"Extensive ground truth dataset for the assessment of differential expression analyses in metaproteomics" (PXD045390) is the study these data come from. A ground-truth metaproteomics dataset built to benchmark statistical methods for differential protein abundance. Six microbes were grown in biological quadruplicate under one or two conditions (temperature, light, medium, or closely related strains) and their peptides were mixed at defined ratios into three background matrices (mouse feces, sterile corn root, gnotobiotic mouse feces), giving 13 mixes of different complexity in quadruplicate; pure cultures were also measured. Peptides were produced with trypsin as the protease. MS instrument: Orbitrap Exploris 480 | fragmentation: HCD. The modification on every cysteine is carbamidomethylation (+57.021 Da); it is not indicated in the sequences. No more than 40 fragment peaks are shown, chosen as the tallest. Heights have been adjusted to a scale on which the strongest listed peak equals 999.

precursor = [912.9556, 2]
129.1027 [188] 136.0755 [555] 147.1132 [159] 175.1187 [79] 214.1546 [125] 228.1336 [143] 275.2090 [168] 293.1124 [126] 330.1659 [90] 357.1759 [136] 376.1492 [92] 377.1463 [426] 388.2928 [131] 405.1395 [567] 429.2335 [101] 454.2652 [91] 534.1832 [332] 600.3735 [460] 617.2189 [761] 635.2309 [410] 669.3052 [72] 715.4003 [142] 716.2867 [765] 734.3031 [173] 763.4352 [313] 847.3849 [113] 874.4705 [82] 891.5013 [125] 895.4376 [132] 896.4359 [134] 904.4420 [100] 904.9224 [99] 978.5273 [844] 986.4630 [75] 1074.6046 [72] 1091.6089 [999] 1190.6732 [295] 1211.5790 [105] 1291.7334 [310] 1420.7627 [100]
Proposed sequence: SN(-nh3)GYETVLSQYPDLKK, probability 0.70
Precursor neutral mass: 1823.897 Da
Ions assigned: 1091.6089 = y9, 978.5273 = y8, 716.2867 = b7-H2O, 617.2189 = b6-H2O, 405.1395 = b4, 136.0755 = imm Y, 600.3735 = y5, 377.1463 = a4, 635.2309 = b6, 534.1832 = b5, 763.4352 = y6, 1291.7334 = y11, 1190.6732 = y10, 129.1027 = y1-H2O, 734.3031 = b7, 275.2090 = y2, 147.1132 = y1, 388.2928 = y3, 293.1124 = internal-YE, 891.5013 = y7, 847.3849 = b8, 1420.7627 = y12, 904.4420 = precursor-NH3²⁺, 376.1492 = internal-YPD, 454.2652 = internal-PDLK, 330.1659 = internal-ETV, 874.4705 = y7-NH3